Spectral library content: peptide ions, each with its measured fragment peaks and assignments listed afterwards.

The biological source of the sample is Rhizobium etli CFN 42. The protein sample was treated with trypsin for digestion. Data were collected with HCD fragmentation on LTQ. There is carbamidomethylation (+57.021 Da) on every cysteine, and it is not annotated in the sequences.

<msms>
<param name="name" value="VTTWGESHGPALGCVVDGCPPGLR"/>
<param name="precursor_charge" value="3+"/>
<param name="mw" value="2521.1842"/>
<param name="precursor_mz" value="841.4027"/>
<mz>128.108 129.111 133.044 159.092 173.129 175.119 178.259 178.269 183.113 187.145 201.124 215.140 218.060 226.119 232.112 260.140 270.169 274.188 284.161 288.135 303.175 311.172 317.129 432.233 442.278 444.210 450.244 460.267 513.289 522.304 539.331 562.262 581.769 597.327 620.834 624.265 641.290 642.275 659.301 681.827 699.361 713.332 718.328 727.328 735.371 736.061 744.396 749.360 756.384 785.895 833.431 844.358 857.480 871.411 875.404 898.407 925.452 928.522 935.439 938.417 955.429 970.480 991.424 1009.480 1011.618 1017.981 1018.482 1025.571 1036.487 1065.483 1069.549 1093.510 1095.523 1096.610 1103.596 1111.021 1120.468 1123.520 1161.544 1183.640 1208.610 1212.061 1224.604 1229.581 1233.550 1236.604 1240.663 1253.540 1255.687 1286.602 1293.627 1326.730 1355.694 1362.647 1380.623 1453.656 1469.734 1552.726 1567.783 1624.797</mz>
<height>3 7 5 9 10 11 8 8 6 3 8 4 6 3 3 4 8 3 14 3 3 3 4 4 7 4 3 7 8 5 43 3 3 8 5 4 3 3 3 5 8 3 3 3 9 4 17 4 53 7 9 6 6 72 3 3 3 5 3 3 5 65 6 3 4 9 13 100 4 3 17 3 3 23 5 6 6 14 10 11 3 3 3 5 3 11 20 3 4 16 9 5 11 6 3 7 8 4 3 3</height>
<ion>"" "" "immonium C(cam)" "immonium W" "a(2)" "y(1)" "" "" "b(2)-H2O" "" "b(2)" "" "internal GC" "internal GPA" "" "internal TW-CO" "y(5)²⁺" "" "b(3)-H2O" "internal TW" "" "" "internal GCV" "" "y(4)" "" "" "" "" "y(5)-NH3" "y(5)" "b(11)²⁺" "" "" "" "" "" "" "" "" "y(6)" "" "b(14)-H2O²⁺" "b(14)²⁺" "" "" "" "" "y(7)" "" "" "" "" "y(8)" "" "b(8)" "" "" "" "" "b(9)" "y(9)" "" "" "" "y(20)²⁺" "y(20)²⁺ isotope" "" "" "" "y(10)" "" "a(11)" "" "" "y(21)²⁺" "" "b(11)" "y(22)²⁺" "" "a(12)" "y(23)²⁺" "" "y(11)" "" "b(12)" "" "" "" "y(12)" "b(13)" "" "" "" "" "b(14)" "" "b(15)" "y(15)" "y(16)"</ion>
</msms>
Chance of being right: 99%

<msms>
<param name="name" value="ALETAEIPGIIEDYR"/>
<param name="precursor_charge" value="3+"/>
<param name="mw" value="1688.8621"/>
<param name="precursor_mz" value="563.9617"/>
<mz>110.072 120.081 129.111 136.076 148.061 155.082 157.134 158.093 159.077 173.093 175.119 178.263 185.129 187.108 197.129 199.180 201.087 201.124 213.088 215.139 219.098 229.119 230.114 240.171 242.150 243.134 247.112 268.166 272.172 284.125 287.216 298.213 302.135 303.175 314.171 338.183 348.176 364.197 387.736 389.150 397.208 402.247 413.169 415.220 416.260 417.247 431.178 434.215 453.210 459.268 464.262 468.247 481.752 486.257 514.301 516.314 526.253 546.302 582.253 590.307 597.289 599.329 609.393 615.299 617.335 625.322 627.384 660.314 670.392 673.384 683.372 688.399 695.337 701.338 703.466 710.370 719.348 725.422 728.377 745.397 774.463 775.341 778.377 782.516 802.532 808.422 814.422 828.463 832.433 845.488 854.513 858.485 861.527 865.443 882.466 896.560 941.438 945.521 962.496 1075.579</mz>
<height>13 22 97 20 13 24 49 6 10 8 32 61 32 5 6 7 10 10 10 7 10 8 8 8 11 10 12 22 37 7 8 6 19 8 9 87 7 14 6 6 8 5 7 10 6 9 8 5 21 20 7 15 51 10 8 8 6 43 56 6 20 5 8 32 55 10 10 5 5 6 5 25 85 5 6 9 27 10 28 43 6 9 8 5 5 15 6 7 38 13 16 6 11 50 12 10 8 7 100 6</height>
<ion>"" "" "" "immonium Y" "" "internal PG" "a(2)" "y(1)-NH3" "" "internal TA" "y(1)" "" "b(2)" "" "" "" "internal AE" "" "" "internal LE-CO" "" "" "" "" "" "internal LE" "" "internal IPG" "" "internal ETA-H2O" "" "" "internal ETA" "" "b(3)" "y(2)" "y(5)²⁺" "" "" "" "b(4)-H2O" "" "" "b(4)" "" "" "internal ETAE" "" "y(3)" "" "" "b(5)-H2O" "y(8)²⁺" "b(5)" "" "" "" "" "y(4)" "" "b(6)-H2O" "" "" "b(6)" "" "internal PGIIED" "" "" "" "" "" "" "y(5)" "" "" "b(7)-H2O" "" "" "" "" "" "" "" "" "" "y(6)" "" "" "" "" "" "" "" "y(7)" "b(9)" "" "" "" "y(8)" "y(9)"</ion>
</msms>
Chance of being right: 99%